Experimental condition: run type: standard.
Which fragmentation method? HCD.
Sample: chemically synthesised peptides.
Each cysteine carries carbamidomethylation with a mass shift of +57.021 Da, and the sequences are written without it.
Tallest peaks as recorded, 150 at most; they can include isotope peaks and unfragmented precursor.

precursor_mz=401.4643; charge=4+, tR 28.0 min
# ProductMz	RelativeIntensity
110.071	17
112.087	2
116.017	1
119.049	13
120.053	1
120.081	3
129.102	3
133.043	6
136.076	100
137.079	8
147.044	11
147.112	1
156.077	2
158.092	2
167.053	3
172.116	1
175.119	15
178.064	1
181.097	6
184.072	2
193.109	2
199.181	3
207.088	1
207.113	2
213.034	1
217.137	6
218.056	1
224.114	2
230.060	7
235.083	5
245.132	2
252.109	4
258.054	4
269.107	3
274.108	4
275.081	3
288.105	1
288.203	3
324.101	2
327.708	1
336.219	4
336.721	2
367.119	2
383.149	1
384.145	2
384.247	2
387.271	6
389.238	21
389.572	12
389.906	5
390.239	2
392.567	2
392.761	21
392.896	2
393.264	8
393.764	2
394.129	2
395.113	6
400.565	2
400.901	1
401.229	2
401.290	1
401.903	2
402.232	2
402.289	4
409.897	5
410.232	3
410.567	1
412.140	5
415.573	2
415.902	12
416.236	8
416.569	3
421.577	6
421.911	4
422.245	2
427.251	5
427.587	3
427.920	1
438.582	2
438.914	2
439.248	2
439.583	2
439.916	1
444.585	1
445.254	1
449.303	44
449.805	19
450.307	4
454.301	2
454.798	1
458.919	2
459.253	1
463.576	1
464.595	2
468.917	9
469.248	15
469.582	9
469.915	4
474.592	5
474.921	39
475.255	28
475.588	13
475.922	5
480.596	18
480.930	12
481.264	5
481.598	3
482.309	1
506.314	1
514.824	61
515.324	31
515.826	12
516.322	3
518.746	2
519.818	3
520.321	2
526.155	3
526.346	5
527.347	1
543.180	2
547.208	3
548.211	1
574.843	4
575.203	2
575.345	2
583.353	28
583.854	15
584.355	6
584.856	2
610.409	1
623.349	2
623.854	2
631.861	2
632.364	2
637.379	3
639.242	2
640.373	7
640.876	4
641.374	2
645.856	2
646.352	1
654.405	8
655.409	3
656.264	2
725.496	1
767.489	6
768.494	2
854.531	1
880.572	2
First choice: YCNHMIIQRVIR
Match probability: 99%
Theoretical neutral mass: 1601.8283 Da | Matched intensity: 64% | Observed mass: 1601.828 Da | Residues whose order the peaks leave open: Q8-R9
Peak assignments:
m/z 136.076: imm(Y)
m/z 514.824: y8 2+
m/z 449.303: y7 2+
m/z 515.324: y8 2+ isotope
m/z 583.353: y9 2+
m/z 392.761: y6 2+
m/z 389.238: y9 3+
m/z 449.805: y7 2+ isotope
m/z 480.596: y11 3+
m/z 110.071: imm(H)
m/z 175.119: y1
m/z 583.854: y9 2+ isotope
m/z 389.572: y9 3+ isotope
m/z 480.930: y11 3+ isotope
m/z 515.826: y8 2+ 2nd isotope
m/z 654.405: y5-NH3
m/z 137.079: imm(Y) isotope
m/z 393.264: y6 2+ isotope
m/z 640.373: y10 2+
m/z 133.043: imm(C(cam))
m/z 217.137: int. MI-CO
m/z 767.489: y6-NH3
m/z 387.271: y3
m/z 584.355: y9 2+ 2nd isotope
m/z 427.251: y10 3+
m/z 481.264: y11 3+ 2nd isotope
m/z 412.140: int. CNH
m/z 389.906: y9 3+ 2nd isotope
m/z 526.346: y4-NH3
m/z 252.109: int. NH
m/z 336.219: y5 2+
m/z 450.307: y7 2+ 2nd isotope
m/z 640.876: y10 2+ isotope
m/z 574.843: y9-NH3 2+
m/z 547.208: a4
m/z 427.587: y10 3+ isotope
m/z 655.409: y5-NH3 isotope
m/z 481.598: y11 3+ 3rd isotope
m/z 288.203: y2
m/z 275.081: int. CN
m/z 269.107: int. HM
m/z 324.101: b2
m/z 880.572: y7-NH3
m/z 543.180: int. CNHM
m/z 575.203: b4
m/z 224.114: int. NH-CO
m/z 245.132: int. MI
m/z 631.861: y10-NH3 2+
m/z 584.856: y9 2+ 3rd isotope
m/z 768.494: y6-NH3 isotope
m/z 384.247: y6-NH3 2+
m/z 575.345: y9-NH3 2+ isotope
m/z 393.764: y6 2+ 2nd isotope
m/z 112.087: imm(R-NH3)
m/z 336.721: y5 2+ isotope
m/z 390.239: y9 3+ 3rd isotope
m/z 641.374: y10 2+ 2nd isotope
m/z 632.364: y10-NH3 2+ isotope
m/z 158.092: y1-NH3
m/z 288.105: b4 2+
m/z 327.708: y5-NH3 2+
m/z 506.314: y8-NH3 2+
m/z 527.347: y4-NH3 isotope
m/z 427.920: y10 3+ 2nd isotope
m/z 383.149: int. NHM
m/z 548.211: a4 isotope